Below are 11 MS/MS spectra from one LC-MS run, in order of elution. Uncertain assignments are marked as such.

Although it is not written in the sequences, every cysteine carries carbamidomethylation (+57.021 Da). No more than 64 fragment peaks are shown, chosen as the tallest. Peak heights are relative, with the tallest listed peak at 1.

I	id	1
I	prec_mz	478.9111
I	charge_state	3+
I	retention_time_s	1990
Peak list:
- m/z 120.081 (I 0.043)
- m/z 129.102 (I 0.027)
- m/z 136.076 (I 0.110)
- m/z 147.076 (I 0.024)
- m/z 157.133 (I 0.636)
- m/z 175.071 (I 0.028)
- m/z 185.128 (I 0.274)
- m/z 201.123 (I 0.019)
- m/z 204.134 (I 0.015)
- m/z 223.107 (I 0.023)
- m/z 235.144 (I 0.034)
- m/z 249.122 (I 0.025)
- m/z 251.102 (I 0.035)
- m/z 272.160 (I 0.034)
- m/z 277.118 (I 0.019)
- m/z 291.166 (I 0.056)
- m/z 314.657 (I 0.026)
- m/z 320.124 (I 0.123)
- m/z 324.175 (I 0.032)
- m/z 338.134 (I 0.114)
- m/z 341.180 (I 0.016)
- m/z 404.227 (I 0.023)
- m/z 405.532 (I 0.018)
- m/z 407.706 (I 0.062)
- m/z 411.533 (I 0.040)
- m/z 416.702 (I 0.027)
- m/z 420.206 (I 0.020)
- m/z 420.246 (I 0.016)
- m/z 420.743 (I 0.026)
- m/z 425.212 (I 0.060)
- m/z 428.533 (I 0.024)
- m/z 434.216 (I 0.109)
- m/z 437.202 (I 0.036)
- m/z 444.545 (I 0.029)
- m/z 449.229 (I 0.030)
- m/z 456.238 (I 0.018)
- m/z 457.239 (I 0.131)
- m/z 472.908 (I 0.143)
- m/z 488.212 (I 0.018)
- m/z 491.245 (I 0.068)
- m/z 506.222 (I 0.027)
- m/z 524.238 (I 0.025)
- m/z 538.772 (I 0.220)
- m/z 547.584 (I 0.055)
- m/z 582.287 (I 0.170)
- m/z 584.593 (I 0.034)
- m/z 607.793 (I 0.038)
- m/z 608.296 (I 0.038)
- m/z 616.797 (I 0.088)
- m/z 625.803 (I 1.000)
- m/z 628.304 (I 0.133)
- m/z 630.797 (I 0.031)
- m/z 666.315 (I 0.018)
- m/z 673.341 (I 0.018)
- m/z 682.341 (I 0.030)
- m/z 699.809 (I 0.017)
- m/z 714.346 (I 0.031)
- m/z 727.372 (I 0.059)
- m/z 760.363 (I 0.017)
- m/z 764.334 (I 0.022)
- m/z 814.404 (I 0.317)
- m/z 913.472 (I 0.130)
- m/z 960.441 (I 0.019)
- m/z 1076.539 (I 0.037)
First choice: ALSSYVSVHAESGK - 0.99
Modifications: none; Error: -2.5 ppm; Residues the ladder does not order: G13-K14
Fragment annotation:
mz,ion
625.803,y12 2+
157.133,a2
814.404,y8
185.128,b2
538.772,y10 2+
582.287,y11 2+
472.908,p-H2O 3+
628.304,y6
457.239,y9 2+
913.472,y9
320.124,internal-SSY-H2O
338.134,internal-SSY
136.076,Imm-Y
616.797,y12-H2O 2+
491.245,y5
407.706,y8 2+
727.372,y7
291.166,y3
1076.539,y10
437.202,internal-SSYV
251.102,internal-SY
272.160,b3
682.341,y13 2+
175.071,internal-SS
129.102,y1-H2O
314.657,y6 2+
147.076,internal-SS-CO
223.107,internal-SY-CO
420.206,y4
201.123,internal-LS
673.341,y13-H2O 2+
341.180,b4-H2O
204.134,y2

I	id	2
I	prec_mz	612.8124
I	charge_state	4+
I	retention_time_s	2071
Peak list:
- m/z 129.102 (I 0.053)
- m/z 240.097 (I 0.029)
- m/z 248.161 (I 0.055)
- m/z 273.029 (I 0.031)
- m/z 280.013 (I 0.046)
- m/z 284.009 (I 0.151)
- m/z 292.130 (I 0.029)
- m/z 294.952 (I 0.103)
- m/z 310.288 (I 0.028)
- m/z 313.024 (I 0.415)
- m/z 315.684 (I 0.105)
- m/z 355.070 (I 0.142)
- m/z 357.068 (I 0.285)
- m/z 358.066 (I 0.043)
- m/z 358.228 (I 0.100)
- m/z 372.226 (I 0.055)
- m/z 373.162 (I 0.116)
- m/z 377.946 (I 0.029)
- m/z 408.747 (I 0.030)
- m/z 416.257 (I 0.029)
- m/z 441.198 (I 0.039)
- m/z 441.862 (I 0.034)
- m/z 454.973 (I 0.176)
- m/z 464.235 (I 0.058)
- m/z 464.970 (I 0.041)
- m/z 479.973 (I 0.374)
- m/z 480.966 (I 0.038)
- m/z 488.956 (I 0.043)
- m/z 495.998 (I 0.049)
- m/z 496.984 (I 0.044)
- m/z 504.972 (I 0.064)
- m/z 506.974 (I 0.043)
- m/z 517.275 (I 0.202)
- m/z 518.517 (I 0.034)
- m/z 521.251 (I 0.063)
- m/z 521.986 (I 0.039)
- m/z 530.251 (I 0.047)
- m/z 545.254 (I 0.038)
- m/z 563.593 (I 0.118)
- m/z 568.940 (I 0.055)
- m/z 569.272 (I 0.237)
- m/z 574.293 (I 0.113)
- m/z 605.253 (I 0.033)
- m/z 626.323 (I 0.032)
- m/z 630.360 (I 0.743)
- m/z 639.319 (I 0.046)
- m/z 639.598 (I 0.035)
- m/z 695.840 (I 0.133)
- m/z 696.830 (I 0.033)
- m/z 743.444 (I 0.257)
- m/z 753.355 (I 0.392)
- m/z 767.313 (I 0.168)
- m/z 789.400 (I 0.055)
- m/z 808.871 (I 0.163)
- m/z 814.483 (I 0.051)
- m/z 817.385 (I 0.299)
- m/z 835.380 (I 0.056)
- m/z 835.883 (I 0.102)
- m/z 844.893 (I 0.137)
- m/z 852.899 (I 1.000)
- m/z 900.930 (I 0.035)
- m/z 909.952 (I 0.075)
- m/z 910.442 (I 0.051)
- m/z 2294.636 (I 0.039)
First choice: KPYQLIAQDNETEKPIDSETK with an M+1 precursor - 0.90
Modifications: none; Protein's organism: Homo sapiens; Residues the ladder does not order: K1-Q4, N10-E11, T12-K14, P15-D17, S18-E19, T20-K21
Fragment annotation:
mz,ion
852.899,y15 2+
630.360,b5
753.355,y13 2+
817.385,y14 2+
743.444,b6
569.272,y15 3+ 13C
517.275,b4
808.871,y14-NH3 2+
695.840,y12 2+
574.293,y10 2+
315.684,b5 2+
464.235,y4
372.226,b6 2+
568.940,y15 3+
248.161,y2
789.400,y7
129.102,y1-H2O
814.483,b7
545.254,y14 3+
900.930,y16-NH3 2+
292.130,internal-YQ

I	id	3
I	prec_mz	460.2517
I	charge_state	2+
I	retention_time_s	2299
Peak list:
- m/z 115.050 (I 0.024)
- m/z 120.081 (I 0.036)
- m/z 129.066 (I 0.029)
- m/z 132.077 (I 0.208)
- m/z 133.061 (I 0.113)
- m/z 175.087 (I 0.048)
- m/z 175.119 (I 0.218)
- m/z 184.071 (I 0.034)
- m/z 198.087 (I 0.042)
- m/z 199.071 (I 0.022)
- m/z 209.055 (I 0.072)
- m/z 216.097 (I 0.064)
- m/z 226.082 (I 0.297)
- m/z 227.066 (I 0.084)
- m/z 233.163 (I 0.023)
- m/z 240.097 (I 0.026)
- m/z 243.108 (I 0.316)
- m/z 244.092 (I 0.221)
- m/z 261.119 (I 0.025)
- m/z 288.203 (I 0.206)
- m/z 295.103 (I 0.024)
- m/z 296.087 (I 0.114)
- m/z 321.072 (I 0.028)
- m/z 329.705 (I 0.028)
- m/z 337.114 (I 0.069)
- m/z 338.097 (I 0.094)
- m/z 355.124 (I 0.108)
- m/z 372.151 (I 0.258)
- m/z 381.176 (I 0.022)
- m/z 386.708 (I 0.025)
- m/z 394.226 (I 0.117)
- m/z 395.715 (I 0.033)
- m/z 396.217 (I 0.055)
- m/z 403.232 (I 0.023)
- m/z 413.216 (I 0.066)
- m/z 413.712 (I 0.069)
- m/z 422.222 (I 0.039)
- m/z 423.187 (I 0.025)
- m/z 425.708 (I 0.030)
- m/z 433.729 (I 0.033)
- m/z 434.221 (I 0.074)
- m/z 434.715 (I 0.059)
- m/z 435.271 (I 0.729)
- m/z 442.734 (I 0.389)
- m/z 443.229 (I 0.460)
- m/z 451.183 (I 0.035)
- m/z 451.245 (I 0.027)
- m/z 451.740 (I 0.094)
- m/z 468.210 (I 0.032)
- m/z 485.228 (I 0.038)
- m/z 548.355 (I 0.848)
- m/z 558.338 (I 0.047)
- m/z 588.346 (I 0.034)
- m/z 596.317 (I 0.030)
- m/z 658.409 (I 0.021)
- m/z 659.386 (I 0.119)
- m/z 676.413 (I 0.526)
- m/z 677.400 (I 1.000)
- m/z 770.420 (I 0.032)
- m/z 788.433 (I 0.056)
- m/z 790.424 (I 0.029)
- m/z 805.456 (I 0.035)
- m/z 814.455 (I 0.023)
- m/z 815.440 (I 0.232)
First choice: NQ[Deamidated]QIFLR - 0.80 / NQQ[Deamidated]IFLR - 0.15
Positional isomers that this scan does not fully resolve.
Protein's organism: Homo sapiens
Fragment annotation, taking the likeliest candidate:
mz,ion
548.355,y4
435.271,y3
676.413,y5
226.082,b2-H2O
372.151,b3
244.092,b2
175.119,y1
288.203,y2
659.386,y5-NH3
355.124,b3-NH3
451.740,p-NH3 2+
227.066,b2-NH3
216.097,a2
788.433,y6-NH3
120.081,Imm-F
805.456,y6
468.210,b4-NH3
451.245,p-H2O 2+
403.232,y6 2+

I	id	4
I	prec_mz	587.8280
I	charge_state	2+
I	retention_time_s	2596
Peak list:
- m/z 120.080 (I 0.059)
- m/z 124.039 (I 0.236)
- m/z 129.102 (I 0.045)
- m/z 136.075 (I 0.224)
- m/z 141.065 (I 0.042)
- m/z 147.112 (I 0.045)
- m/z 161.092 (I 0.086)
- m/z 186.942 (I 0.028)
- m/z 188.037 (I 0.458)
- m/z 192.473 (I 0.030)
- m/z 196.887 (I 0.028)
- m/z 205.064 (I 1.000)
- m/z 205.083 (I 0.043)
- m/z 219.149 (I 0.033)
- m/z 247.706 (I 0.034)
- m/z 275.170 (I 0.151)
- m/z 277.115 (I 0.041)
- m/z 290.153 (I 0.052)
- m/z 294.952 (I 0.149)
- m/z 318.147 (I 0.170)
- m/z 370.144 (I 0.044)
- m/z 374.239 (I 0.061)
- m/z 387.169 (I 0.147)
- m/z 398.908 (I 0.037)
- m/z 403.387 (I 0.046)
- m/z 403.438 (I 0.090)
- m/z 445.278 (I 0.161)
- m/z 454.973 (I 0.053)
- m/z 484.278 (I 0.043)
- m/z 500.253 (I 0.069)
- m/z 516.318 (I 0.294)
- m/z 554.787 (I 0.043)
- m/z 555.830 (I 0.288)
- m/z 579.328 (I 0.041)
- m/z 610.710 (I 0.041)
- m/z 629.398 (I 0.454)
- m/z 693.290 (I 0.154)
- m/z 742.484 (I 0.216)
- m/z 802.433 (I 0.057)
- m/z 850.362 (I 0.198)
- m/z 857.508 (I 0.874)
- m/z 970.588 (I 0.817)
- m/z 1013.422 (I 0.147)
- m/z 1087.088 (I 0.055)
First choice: GM[Oxidation]IDLIAAVQK - 0.99
Modifications: oxidation on M2; Error: -1.1 ppm; Protein's organism: Homo sapiens; Residues the ladder does not order: G1-M2
Fragment annotation:
mz,ion
205.064,b2
857.508,y8
970.588,y9
629.398,y6
516.318,y5
555.830,p-CH4SO 2+
742.484,y7
318.147,b3
445.278,y4
275.170,y2
374.239,y3
290.153,a3
147.112,y1
129.102,y1-H2O
141.065,b2-CH4SO

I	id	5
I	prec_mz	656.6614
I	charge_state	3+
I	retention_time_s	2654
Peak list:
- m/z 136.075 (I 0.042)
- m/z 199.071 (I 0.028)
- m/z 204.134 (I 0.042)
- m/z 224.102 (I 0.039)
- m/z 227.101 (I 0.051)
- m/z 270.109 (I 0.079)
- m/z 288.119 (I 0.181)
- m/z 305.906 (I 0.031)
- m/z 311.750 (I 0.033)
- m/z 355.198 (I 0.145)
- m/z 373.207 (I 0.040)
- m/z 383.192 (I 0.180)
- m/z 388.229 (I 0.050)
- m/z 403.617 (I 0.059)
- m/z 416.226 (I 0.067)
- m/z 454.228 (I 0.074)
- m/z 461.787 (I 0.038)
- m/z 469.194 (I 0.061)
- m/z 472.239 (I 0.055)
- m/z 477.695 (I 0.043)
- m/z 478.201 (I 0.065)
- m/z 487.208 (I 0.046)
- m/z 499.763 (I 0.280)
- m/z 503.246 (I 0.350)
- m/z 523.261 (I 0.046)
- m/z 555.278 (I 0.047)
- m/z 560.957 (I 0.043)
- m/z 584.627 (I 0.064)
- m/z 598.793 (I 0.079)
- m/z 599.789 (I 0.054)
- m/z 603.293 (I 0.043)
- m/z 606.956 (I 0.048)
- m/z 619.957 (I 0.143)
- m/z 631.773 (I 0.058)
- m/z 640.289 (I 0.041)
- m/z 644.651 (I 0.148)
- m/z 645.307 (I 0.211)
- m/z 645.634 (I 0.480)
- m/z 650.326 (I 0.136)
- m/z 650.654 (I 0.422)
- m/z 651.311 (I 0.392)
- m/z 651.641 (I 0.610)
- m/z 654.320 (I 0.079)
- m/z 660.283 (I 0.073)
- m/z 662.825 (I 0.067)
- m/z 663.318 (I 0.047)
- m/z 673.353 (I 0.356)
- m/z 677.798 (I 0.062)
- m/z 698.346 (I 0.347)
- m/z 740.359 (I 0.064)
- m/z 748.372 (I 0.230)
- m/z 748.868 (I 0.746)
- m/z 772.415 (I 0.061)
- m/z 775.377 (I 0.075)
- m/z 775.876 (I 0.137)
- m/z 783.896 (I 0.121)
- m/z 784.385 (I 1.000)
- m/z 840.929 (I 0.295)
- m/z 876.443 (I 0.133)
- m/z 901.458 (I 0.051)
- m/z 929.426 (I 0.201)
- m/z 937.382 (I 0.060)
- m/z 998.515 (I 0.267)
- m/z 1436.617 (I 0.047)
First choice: ESALATAQQ[Deamidated]YLHTHPSGR - 0.80 / ESALATAQ[Deamidated]QYLHTHPSGR - 0.10
Positional isomers that this scan does not fully resolve.
Protein's organism: Homo sapiens
Fragment annotation, taking the likeliest candidate:
mz,ion
784.385,y14 2+
748.868,y13 2+
650.654,p-H2O 3+
698.346,y12 2+
840.929,y15 2+
288.119,b3
383.192,b4-H2O
775.876,y14-NH3 2+
876.443,y16 2+
270.109,b3-H2O
598.793,y10 2+
775.377,y14-H2O 2+
454.228,b5-H2O
662.825,y11 2+
416.226,y4
740.359,y13-NH3 2+
472.239,b5
555.278,b6-H2O
560.957,y15 3+
136.075,Imm-Y
199.071,b2-H2O

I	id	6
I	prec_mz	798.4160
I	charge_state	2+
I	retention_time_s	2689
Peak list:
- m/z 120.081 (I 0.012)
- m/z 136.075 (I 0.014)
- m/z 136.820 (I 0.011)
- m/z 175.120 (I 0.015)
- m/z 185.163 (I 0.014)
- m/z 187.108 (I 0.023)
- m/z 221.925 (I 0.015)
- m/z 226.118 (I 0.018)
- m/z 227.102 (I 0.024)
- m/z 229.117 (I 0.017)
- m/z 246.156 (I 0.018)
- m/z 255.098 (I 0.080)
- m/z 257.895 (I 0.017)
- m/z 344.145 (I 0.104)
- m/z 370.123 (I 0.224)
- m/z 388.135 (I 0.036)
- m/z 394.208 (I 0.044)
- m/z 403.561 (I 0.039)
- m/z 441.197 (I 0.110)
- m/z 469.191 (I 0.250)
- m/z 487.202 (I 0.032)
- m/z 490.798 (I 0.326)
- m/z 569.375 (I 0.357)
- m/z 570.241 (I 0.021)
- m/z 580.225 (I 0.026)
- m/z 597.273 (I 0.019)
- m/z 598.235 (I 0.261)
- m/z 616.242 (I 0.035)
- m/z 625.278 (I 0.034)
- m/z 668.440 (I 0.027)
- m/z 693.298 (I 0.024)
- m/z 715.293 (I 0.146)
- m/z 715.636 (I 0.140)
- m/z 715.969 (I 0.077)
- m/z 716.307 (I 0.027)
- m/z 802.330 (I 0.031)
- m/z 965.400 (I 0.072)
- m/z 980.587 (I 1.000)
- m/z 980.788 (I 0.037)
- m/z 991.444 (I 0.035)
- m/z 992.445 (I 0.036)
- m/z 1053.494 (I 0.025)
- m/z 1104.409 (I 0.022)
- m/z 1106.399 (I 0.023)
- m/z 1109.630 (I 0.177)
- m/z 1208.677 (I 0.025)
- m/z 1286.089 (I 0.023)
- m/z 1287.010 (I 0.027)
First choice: [Acetyl]-TEDVEPQSVPLLAR - 0.99
Modifications: acetylation on the N-terminus; Error: -1.8 ppm; Protein's organism: Homo sapiens; Residues the ladder does not order: T1-D3, P6-S8, P10-L12
Fragment annotation:
mz,ion
980.587,y9
569.375,y5
490.798,y9 2+
598.235,b5-H2O
469.191,b4-H2O
370.123,b3-H2O
1109.630,y10
441.197,internal-DVEP
344.145,internal-EDV
255.098,b2-H2O
388.135,b3
616.242,b5
487.202,b4
668.440,y6
227.102,internal-EP
187.108,internal-SV
246.156,y2
226.118,internal-PQ
229.117,internal-VE
175.120,y1

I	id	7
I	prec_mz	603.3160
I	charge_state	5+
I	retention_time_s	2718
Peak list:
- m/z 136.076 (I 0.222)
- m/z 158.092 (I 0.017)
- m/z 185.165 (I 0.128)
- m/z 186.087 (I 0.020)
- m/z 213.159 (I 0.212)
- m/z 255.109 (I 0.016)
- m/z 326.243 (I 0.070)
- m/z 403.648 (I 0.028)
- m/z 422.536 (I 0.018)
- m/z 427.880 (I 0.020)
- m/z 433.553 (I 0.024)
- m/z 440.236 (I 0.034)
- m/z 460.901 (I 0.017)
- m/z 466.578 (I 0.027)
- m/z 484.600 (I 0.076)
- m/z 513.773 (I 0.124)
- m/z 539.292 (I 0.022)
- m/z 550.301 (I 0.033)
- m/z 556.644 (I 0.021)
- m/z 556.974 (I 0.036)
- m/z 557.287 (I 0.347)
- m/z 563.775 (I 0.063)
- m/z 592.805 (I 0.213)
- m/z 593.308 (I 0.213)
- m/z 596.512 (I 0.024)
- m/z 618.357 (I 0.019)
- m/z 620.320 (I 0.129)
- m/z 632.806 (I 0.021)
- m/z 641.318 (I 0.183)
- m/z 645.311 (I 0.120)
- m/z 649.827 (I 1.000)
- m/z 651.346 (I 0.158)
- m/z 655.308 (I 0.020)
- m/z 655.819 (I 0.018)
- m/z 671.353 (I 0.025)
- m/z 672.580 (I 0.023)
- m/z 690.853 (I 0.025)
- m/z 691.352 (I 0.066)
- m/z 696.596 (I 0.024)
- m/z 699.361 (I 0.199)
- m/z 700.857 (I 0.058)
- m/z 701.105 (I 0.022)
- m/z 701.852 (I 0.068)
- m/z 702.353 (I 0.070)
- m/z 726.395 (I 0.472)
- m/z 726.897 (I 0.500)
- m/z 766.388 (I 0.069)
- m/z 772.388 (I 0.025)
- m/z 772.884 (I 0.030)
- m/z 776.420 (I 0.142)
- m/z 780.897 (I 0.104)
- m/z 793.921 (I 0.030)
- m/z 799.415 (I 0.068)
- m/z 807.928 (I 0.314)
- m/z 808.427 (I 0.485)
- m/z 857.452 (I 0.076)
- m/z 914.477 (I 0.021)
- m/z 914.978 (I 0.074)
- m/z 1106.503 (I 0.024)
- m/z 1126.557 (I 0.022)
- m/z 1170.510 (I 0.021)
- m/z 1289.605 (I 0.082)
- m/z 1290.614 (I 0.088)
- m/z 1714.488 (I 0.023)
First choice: VIIPVKRGEENTDYVNASFIDGYRQK with an M+1 precursor - 0.90
Modifications: none; Protein's organism: Homo sapiens; Residues the ladder does not order: V1-I2, P4-N11, T12-D13, D21-K26
Fragment annotation:
mz,ion
649.827,y11 2+
726.897,b13 2+ 13C
808.427,b14 2+ 13C
726.395,b13 2+
557.287,y9 2+
807.928,b14 2+
136.076,Imm-Y
593.308,y10 2+ 13C
592.805,y10 2+
213.159,b2
699.361,y12 2+
641.318,y11-NH3 2+
185.165,a2
513.773,y8 2+
780.897,y13 2+
857.452,b15 2+
484.600,b13 3+
914.978,b16 2+ 13C
326.243,b3
766.388,y6
799.415,b14-NH3 2+
691.352,y12-NH3 2+ 13C
440.236,y7 2+
772.884,y13-NH3 2+ 13C
466.578,y12 3+
690.853,y12-NH3 2+
772.388,y13-NH3 2+
433.553,y11 3+
914.477,b16 2+
186.087,internal-NA
618.357,b11 2+
158.092,internal-NA-CO

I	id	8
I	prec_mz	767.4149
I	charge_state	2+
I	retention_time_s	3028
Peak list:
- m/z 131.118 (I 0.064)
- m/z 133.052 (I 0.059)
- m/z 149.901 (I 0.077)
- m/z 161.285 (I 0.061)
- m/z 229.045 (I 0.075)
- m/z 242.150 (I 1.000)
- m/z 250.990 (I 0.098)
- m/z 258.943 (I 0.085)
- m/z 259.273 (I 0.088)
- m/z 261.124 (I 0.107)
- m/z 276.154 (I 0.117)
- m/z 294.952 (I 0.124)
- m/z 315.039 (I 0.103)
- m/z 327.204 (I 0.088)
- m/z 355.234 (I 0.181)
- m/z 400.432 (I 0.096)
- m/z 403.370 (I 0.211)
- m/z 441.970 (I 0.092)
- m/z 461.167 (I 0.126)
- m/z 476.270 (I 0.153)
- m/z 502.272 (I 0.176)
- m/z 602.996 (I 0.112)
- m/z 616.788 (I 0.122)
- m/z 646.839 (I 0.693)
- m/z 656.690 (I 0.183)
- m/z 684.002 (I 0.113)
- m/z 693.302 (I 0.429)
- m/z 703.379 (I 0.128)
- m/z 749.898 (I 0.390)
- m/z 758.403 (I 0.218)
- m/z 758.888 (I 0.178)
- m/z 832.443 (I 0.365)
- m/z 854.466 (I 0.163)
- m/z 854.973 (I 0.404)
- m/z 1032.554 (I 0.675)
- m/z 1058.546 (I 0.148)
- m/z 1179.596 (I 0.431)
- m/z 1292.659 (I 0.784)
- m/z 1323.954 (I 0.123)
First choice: LQIM[Oxidation]SLENLSIEK - 0.98
Modifications: oxidation on M4; Error: +2.1 ppm; Protein's organism: Homo sapiens; Residues the ladder does not order: L1-Q2, S5-L6, E7-L9, S10-I11, E12-K13
Fragment annotation:
mz,ion
242.150,b2
1292.659,y11
646.839,y11 2+
1032.554,y9
1179.596,y10
832.443,y7
758.403,p-H2O 2+
355.234,b3
758.888,p-NH3 2+
502.272,b4
476.270,y4
1058.546,b9
276.154,y2
261.124,internal-IM[Oxidation]

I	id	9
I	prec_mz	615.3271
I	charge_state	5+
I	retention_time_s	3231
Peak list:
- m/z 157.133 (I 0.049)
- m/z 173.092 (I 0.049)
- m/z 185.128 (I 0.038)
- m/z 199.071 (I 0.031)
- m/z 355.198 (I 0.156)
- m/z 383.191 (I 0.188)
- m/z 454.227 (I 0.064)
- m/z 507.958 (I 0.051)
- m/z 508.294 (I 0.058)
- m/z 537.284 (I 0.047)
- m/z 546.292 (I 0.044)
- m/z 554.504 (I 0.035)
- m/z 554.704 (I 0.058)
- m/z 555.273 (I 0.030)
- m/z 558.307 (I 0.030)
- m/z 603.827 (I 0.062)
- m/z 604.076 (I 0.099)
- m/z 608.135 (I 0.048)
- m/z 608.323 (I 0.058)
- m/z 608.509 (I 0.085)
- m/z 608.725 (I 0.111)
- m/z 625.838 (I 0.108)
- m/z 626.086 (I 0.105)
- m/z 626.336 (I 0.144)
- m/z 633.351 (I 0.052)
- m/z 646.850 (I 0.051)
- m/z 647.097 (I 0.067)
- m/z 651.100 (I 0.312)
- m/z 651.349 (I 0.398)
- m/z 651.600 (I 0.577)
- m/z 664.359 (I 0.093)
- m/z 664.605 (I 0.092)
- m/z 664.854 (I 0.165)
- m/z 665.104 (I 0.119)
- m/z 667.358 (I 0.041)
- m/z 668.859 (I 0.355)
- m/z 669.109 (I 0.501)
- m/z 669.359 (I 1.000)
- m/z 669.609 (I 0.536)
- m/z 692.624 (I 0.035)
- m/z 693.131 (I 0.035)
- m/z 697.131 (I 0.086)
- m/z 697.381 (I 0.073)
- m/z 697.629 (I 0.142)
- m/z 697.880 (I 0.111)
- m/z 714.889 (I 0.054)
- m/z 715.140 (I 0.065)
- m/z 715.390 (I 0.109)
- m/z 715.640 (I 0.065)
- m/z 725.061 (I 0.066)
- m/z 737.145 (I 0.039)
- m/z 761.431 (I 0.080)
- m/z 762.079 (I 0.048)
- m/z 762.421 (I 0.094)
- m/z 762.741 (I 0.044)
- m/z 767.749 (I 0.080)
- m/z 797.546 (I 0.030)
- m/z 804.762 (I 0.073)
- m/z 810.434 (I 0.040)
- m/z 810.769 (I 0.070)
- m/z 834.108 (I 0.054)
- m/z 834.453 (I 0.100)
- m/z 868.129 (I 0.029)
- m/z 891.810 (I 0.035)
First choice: ESALATAQQYLHTHPSGRDPDTPILIIK - 0.60
Fragment annotation:
mz,ion
383.191,b4-H2O
767.749,y20 3+
761.431,y14 2+
810.769,y21 3+ 13C
725.061,y19 3+
454.227,b5-H2O
508.294,y14 3+ 13C
834.108,y22 3+
507.958,y14 3+
810.434,y21 3+
199.071,b2-H2O
797.546,y7
555.273,b6-H2O

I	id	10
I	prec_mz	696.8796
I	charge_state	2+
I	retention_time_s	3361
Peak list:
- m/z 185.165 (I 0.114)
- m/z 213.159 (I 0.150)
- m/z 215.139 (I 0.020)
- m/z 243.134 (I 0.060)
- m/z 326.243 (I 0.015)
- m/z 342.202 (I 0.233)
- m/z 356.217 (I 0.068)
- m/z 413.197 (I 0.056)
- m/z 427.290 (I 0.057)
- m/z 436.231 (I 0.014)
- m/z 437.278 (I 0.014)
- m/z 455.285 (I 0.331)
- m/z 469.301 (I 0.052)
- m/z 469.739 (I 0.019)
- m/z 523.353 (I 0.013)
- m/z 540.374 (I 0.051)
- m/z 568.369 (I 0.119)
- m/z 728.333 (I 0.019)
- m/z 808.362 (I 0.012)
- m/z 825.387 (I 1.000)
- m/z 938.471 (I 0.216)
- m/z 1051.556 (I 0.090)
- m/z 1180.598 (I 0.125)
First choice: VLQ[Deamidated]IIPYEFNR - 0.99
Modifications: deamidation on Q3; Error: -0.2 ppm; Protein's organism: Homo sapiens; Residues the ladder does not order: V1-L2, Y7-E8, F9-R11
Fragment annotation:
mz,ion
825.387,y6
455.285,b4
342.202,b3
938.471,y7
213.159,b2
1180.598,y9
568.369,b5
185.165,a2
1051.556,y8
356.217,internal-LQ[Deamidated]I
243.134,internal-LQ[Deamidated]
427.290,a4
413.197,y6 2+
469.301,internal-LQ[Deamidated]II
540.374,a5
215.139,internal-LQ[Deamidated]-CO
469.739,y7 2+
728.333,y5
437.278,b4-H2O
436.231,y3
808.362,y6-NH3

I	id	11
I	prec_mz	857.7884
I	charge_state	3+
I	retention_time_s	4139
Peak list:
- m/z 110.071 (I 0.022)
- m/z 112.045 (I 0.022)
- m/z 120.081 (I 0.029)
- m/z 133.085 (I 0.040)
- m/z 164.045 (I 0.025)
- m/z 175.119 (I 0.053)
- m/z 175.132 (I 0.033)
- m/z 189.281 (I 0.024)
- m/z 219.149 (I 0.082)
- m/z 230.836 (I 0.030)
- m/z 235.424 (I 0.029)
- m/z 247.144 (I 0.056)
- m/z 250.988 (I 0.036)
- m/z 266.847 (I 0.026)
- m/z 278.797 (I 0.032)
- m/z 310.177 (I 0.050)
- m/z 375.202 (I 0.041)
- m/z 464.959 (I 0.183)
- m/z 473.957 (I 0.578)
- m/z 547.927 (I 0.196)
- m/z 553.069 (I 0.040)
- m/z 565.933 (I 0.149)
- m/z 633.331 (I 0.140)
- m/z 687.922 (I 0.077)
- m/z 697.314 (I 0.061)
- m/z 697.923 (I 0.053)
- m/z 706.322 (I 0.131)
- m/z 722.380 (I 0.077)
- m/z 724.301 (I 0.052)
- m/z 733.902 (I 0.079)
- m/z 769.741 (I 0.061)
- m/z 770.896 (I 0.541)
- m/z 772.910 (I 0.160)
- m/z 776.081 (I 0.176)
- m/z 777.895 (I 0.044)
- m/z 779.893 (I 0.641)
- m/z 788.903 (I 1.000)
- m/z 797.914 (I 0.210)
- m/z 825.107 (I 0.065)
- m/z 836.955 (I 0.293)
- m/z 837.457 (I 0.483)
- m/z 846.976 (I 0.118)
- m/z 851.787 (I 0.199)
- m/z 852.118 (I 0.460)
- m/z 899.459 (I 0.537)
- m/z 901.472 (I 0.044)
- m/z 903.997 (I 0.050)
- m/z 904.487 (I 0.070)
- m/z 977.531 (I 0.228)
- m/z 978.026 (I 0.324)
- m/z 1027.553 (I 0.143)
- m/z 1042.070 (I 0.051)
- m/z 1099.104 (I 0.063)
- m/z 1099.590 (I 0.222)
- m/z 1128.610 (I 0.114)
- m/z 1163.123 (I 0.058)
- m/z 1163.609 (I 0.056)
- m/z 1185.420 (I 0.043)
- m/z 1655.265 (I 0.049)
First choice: VFQDKFDVTLLHTKPEVAAQER - 0.90
Modifications: none; Error: -2.3 ppm; Protein's organism: Homo sapiens; Residues the ladder does not order: V1-F2, D4-K5, D7-L11, P15-E21
Fragment annotation:
mz,ion
899.459,y8
837.457,y15-H2O 2+
852.118,p-NH3 3+
978.026,y17 2+ 13C
836.955,b14 2+
977.531,y17 2+
851.787,p-H2O 3+
772.910,b13 2+
1027.553,y9
633.331,y11 2+
1128.610,y10
219.149,a2
722.380,b12 2+
1099.104,y19 2+
1163.123,y20 2+
247.144,b2
175.119,y1
903.997,y16 2+
375.202,b3
120.081,Imm-F
110.071,Imm-H

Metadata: Sample origin: Homo sapiens. Digestion enzyme: trypsin. Dissociation method: HCD.